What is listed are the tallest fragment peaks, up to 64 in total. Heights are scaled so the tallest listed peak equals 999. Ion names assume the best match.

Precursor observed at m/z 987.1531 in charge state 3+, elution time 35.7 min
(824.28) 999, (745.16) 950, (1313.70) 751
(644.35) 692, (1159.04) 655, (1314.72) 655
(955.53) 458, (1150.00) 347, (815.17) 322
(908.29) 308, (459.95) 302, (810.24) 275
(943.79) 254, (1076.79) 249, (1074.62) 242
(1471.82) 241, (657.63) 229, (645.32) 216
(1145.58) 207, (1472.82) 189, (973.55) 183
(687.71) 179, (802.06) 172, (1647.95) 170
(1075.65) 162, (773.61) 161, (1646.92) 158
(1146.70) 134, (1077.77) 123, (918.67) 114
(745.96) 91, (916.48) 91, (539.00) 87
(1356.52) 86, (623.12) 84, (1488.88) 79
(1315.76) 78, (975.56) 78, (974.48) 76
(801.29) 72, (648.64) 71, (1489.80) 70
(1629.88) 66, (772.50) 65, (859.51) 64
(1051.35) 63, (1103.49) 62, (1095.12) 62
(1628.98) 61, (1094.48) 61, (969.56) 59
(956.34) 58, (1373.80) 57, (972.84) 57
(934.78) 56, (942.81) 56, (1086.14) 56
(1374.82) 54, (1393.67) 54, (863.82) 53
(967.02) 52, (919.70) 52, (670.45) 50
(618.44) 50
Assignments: 644.35 y6, 772.50 y7, 859.51 y8, 916.48 y9, 973.55 y10, 1074.62 y11, 1145.58 y12, 1313.70 y14, 657.63 y14++, 1471.82 y16, 942.81 y20++, 918.67 b4, 459.95 b4++, 975.56 b5, 1076.79 b6, 539.00 b6++, 623.12 b8++, 1373.80 b9, 687.71 b9++, 1488.88 b10, 745.16 b10++, 773.61 b11++, 1646.92 b12, 824.28 b12++, 908.29 b14++, 943.79 b15++, 1051.35 b18++, 1094.48 b19++, 1159.04 b20++, 955.53 y10-H2O, 1628.98 b12-H2O, 645.32 y6 M+1, 919.70 b4 M+1, 956.34 y10-H2O M+1, 974.48 y10 M+1, 1075.65 y11 M+1, 1077.77 b6 M+1, 1146.70 y12 M+1, 1314.72 y14 M+1, 1374.82 b9 M+1, 1472.82 y16 M+1, 1489.80 b10 M+1, 1647.95 b12 M+1
Top candidate: (tmt)-K(tmt)SEDGTPAEDGTPAATGGSQPPSMGR (0.99)
Monoisotopic mass: 2958.4395 Da
Error: -0.7 ppm
Matched intensity: 82%
Source protein: Myb-binding protein 1A (MYBBP1A, Q9BQG0)
Species: Homo sapiens
Observed mass: 2958.437 Da

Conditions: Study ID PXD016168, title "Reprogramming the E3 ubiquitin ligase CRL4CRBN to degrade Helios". Organism of origin: Homo sapiens. Digestion protease: trypsin. Tandem mass spectra were obtained on Orbitrap Fusion Lumos by means of CID fragmentation. Fragment tolerance: 0.5 m/z.